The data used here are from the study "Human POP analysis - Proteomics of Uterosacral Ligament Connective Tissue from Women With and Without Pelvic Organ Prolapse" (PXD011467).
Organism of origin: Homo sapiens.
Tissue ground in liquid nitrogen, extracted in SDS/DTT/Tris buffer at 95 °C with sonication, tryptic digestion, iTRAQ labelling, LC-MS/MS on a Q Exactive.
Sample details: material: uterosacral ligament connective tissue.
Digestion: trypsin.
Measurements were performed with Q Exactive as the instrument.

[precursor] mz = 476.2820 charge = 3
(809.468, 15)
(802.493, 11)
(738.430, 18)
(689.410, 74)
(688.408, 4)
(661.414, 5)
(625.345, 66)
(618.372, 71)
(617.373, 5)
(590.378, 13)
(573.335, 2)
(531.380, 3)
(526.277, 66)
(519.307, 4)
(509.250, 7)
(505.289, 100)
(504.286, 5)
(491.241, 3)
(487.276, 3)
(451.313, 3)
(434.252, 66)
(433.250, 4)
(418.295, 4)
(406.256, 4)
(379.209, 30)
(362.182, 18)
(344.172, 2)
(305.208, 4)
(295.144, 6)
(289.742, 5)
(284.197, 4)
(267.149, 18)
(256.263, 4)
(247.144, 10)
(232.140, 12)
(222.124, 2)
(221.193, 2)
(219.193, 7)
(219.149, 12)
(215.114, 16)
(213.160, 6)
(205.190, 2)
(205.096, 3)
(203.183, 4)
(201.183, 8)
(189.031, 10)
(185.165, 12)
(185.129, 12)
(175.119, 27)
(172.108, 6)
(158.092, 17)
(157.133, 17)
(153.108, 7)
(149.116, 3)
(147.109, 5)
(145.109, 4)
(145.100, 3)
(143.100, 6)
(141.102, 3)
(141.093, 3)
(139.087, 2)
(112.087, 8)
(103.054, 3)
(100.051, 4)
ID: (itraq8)-EALAIVFFGR 0.99
Bond coverage: 9 of 9
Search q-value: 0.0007
Species: Homo sapiens
Observed mass: 1425.824 Da
Order taken from the database: none
What each peak is: b2 505.289, b4 689.410, b3 618.372, y4 526.277, y5 625.345, b1 434.252, y3 379.209, y1 175.119, y6 738.430, y3-17 362.182, internal-FF-28 267.149, y1-17 158.092, internal-AL-28 157.133, y2-17 215.114, y7 809.468, a3 590.378, internal-IV-28 185.165, y2 232.140, internal-AL 185.129, internal-VF-28 219.149, b5 802.493, internal-VF 247.144, imm. R-17 112.087, y4-17 509.250, internal-FF 295.144, internal-IV 213.160, a4 661.414, internal-AIV 284.197, a1 406.256, internal-FG 205.096, b2-18 487.276